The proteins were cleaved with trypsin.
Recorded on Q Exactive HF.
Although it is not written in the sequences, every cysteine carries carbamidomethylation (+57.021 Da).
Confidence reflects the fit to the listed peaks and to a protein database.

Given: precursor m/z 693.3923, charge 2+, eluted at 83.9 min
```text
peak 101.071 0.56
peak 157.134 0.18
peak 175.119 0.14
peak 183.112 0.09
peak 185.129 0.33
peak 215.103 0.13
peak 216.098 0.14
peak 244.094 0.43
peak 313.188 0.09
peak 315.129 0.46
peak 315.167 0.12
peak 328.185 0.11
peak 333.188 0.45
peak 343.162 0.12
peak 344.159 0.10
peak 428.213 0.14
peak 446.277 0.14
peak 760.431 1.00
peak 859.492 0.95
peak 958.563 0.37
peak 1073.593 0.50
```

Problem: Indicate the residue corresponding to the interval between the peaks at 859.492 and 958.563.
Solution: The gap is 99.071, which matches valine (V), residue mass 99.068.

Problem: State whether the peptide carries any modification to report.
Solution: None.

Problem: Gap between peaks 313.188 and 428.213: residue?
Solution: gap=115.025; residue=aspartate (D); residue mass=115.027

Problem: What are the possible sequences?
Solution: IAQDVVSQVLGTR (confidence 99%)

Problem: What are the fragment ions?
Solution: 175.119 y1; 333.188 y3; 446.277 y4; 760.431 y7; 859.492 y8; 958.563 y9; 1073.593 y10; 185.129 b2; 313.188 b3; 428.213 b4; 157.134 a2; 215.103 int DV; 216.098 int SQ; 244.094 int QD; 315.129 int AQD; 315.167 int VSQ; 343.162 int QDV; 101.071 imm(Q)

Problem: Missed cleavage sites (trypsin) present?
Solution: None.

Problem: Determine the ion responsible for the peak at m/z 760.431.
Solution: The signal at m/z 760.431 is annotated y7: the last 7 residues (SQVLGTR), charge 1+.

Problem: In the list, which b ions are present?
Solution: b2, b3 and b4.